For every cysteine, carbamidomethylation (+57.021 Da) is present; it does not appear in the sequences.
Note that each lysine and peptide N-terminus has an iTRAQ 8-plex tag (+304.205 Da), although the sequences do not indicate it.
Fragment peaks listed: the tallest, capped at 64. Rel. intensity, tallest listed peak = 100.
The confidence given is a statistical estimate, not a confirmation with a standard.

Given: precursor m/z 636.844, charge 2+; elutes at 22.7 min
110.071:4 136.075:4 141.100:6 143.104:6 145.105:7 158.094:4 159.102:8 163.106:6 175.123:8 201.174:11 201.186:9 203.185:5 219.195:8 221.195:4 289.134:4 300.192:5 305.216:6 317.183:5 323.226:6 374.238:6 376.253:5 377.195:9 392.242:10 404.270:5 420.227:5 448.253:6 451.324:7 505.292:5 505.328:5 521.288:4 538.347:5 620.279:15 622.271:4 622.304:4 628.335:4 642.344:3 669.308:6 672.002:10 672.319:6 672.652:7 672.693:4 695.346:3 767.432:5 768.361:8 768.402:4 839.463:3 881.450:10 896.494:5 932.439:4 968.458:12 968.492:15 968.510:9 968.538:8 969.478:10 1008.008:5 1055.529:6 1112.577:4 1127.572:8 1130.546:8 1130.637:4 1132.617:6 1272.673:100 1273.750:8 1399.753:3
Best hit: SIVYEAMR, probability 90%
PTMs: only the fixed ones; Calculated mass: 1271.6851 Da; Matched intensity: 14%; Bonds covered: 4 of 7; Measured neutral mass: 1271.673 Da
Peak annotations: 136.075 (Imm-Y), 158.094 (y1-NH3), 289.134 (y2-NH3), 377.195 (y3), 392.242 (b1), 505.328 (b2), 628.335 (p-NH3++), 669.308 (y5), 768.361 (y6), 881.450 (y7), 896.494 (b5)

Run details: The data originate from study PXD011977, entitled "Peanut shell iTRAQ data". Taxon: Arachis hypogaea. Sample conditions: run type: fraction series; material: shell; extract: high-pH reversed-phase peptide fraction; itraq channels: mixed treatment conditions. The digestion used trypsin. Instrument for these spectra: TripleTOF 5600.